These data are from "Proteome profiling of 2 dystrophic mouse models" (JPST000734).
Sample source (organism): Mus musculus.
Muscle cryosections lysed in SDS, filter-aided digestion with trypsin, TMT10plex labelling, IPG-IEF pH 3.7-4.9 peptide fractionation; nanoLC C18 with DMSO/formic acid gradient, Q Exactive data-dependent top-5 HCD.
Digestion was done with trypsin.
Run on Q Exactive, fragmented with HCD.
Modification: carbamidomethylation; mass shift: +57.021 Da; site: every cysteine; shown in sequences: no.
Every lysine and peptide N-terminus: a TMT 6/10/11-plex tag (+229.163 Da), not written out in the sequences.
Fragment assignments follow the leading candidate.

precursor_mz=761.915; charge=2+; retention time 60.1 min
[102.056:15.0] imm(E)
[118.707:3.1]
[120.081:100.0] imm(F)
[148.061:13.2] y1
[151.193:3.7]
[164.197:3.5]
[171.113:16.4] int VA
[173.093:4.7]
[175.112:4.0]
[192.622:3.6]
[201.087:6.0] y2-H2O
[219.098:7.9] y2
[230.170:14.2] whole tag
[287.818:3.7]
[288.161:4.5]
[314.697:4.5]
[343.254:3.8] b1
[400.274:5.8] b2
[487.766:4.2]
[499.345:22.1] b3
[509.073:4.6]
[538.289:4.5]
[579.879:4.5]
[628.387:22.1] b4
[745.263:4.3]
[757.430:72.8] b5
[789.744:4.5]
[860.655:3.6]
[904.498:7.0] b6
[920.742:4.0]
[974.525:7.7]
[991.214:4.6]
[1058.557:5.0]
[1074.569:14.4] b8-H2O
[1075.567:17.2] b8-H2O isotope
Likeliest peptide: IGVEEFSTLVAE (prob. 99%)
Modifications: only the fixed ones; Molecular formula: C66[13C]4H112N13[15N]O23; Monoisotopic mass: 1521.8129 Da; From protein: Parvalbumin alpha (Pvalb, P32848); Specificity: one end was not made by the enzyme; Order not fixed by the main ion series: S7-V10